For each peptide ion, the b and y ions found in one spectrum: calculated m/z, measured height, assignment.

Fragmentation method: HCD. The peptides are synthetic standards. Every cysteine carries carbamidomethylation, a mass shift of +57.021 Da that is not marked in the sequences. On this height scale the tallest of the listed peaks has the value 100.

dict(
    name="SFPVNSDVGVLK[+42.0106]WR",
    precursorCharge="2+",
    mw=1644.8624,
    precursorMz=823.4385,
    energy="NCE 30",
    MZ=[175.119,235.108,332.160,361.198,431.229,531.304,644.388,706.388,743.456,779.922,800.478,899.546,1014.573,1101.605,1215.648,1314.716,1411.769],
    int=[6,7,10,12,3,14,23,100,6,5,58,26,20,26,63,11,15],
    ion=["y1+","b2+","b3+","y2+","b4+","y3+","y4+","y12++","y5+","y13++","y6+","y7+","y8+","y9+","y10+","y11+","y12+"]
)

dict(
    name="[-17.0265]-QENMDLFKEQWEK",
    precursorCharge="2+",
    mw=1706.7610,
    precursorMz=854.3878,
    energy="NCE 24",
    MZ=[147.113,276.155,355.125,462.235,486.165,554.295,590.293,601.192,611.809,677.329,714.276,719.336,734.350,847.431,861.345,994.499,1107.583,1118.482,1222.610,1246.541,1432.620,1561.663],
    int=[40,30,52,33,28,24,26,100,15,20,41,46,28,67,13,70,44,21,33,29,10,13],
    ion=["y1+","y2+","b3+","y3+","b4+","y8++","y4+","b5+","y9++","y10++","b6+","y5+","y11++","y6+","b7+","y7+","y8+","b9+","y9+","b10+","b11+","b12+"]
)

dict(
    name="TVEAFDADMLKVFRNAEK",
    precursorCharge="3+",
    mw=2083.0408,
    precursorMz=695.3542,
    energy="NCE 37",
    MZ=[147.113,201.123,276.155,330.166,347.193,401.203,461.235,496.288,552.830,617.337,618.350,675.864,711.382,764.405,768.896,812.414,842.430,863.473,869.435,877.948,942.470,991.568,1104.652,1235.693,1350.720,1421.757,1536.784],
    int=[19,100,7,16,7,6,8,6,5,21,19,7,31,47,25,2,23,70,7,24,35,66,31,19,17,11,9],
    ion=["y1+","b2+","y2+","b3+","y3+","b4+","y4+","y8++","y9++","y5+","y10++","y11++","y12++","y6+","y13++","b14++","y14++","y7+","b15++","y15++","y16++","y8+","y9+","y10+","y11+","y12+","y13+"]
)

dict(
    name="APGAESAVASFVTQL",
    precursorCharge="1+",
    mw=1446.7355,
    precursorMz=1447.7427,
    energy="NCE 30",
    MZ=[169.097,226.119,260.160,297.156,361.208,426.198,513.230,584.267,683.336,754.373,841.405,988.473,1087.542,1188.589,1316.648],
    int=[2,15,4,6,6,19,44,46,100,37,15,23,18,3,4],
    ion=["b2+","b3+","y2+","b4+","y3+","b5+","b6+","b7+","b8+","b9+","b10+","b11+","b12+","b13+","b14+"]
)

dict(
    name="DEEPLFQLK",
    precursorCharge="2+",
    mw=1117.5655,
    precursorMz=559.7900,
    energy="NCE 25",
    MZ=[147.113,245.077,260.197,324.708,373.234,374.119,388.255,437.755,471.172,535.324,648.408,731.325,745.461,859.383,874.503,972.467],
    int=[3,59,5,1,20,30,6,4,2,10,5,1,100,1,20,1],
    ion=["y1+","b2+","y2+","y5++","y6++","b3+","y3+","y7++","b4+","y4+","y5+","b6+","y6+","b7+","y7+","b8+"]
)

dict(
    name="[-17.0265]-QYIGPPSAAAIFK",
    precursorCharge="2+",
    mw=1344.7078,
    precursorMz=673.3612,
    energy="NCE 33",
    MZ=[147.113,275.103,294.181,388.187,402.734,407.265,445.208,451.261,478.302,479.771,536.313,542.261,549.340,620.377,707.409,804.461,868.420,901.514,958.536],
    int=[6,2,15,17,14,4,13,100,5,4,1,1,6,5,11,65,1,30,31],
    ion=["y1+","b2+","y2+","b3+","y8++","y3+","b4+","y9++","y4+","y10++","y11++","b5+","y5+","y6+","y7+","y8+","b9+","y9+","y10+"]
)

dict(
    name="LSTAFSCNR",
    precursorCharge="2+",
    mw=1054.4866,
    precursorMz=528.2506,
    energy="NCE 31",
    MZ=[175.119,201.123,289.162,342.150,373.208,377.669,449.193,536.225,683.293,754.330,855.378,942.410],
    int=[5,14,3,10,4,1,12,68,100,58,52,38],
    ion=["y1+","b2+","y2+","y5++","b4+","y6++","y3+","y4+","y5+","y6+","y7+","y8+"]
)